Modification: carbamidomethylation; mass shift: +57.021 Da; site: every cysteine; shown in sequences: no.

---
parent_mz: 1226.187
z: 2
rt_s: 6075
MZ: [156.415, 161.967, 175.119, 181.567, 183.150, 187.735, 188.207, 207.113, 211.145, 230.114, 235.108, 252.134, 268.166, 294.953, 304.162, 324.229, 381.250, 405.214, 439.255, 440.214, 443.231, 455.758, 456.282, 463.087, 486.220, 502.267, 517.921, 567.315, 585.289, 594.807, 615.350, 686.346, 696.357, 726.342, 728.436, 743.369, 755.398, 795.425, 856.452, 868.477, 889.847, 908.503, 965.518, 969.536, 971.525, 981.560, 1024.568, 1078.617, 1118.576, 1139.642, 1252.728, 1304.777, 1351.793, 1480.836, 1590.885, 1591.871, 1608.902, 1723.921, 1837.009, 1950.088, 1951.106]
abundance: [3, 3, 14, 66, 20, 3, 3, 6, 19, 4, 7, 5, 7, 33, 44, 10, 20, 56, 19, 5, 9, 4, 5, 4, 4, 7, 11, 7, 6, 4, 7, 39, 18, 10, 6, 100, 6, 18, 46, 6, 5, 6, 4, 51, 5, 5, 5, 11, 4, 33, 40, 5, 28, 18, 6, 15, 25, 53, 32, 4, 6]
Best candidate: SFK(ac)PIIDQEVLK(ac)LLGPK(ac)DER (0.90)
PTMs: acetylation on K3, acetylation on K12 and acetylation on K17; Matched intensity: 77%; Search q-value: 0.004; Taxon: Saccharomyces cerevisiae; Measured neutral mass: 2450.359 Da
Interpreted peaks: 175.119 = y_1, 304.162 = y_2, 686.346 = y_5, 743.369 = y_6, 856.452 = y_7, 969.536 = y_8, 1139.642 = y_9, 1252.728 = y_10, 1351.793 = y_11, 1480.836 = y_12, 1608.902 = y_13, 1723.921 = y_14, 1837.009 = y_15, 1950.088 = y_16, 235.108 = b_2, 405.214 = b_3, 502.267 = b_4, 615.350 = b_5, 728.436 = b_6, 971.525 = b_8, 726.342 = y_6-17, 1590.885 = y_13-18, 1591.871 = y_13-17, 207.113 = a_2, 183.150 = PI-28 internal, 211.145 = PI internal, 268.166 = K(ac)P internal, 324.229 = PII internal, 381.250 = K(ac)PI internal, 439.255 = PIID internal, 440.214 = GPK(ac)D internal, 486.220 = IDQE internal, 567.315 = PIIDQ internal, 696.357 = PIIDQE internal, 1951.106 = y_16+i

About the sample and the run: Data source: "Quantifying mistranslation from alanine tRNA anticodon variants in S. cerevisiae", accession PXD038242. The sample was sourced from Saccharomyces cerevisiae. Experimental condition: material: cells; medium: medium lacking leucine and uracil. For digestion, trypsin was used. Measured on Orbitrap Eclipse (HCD).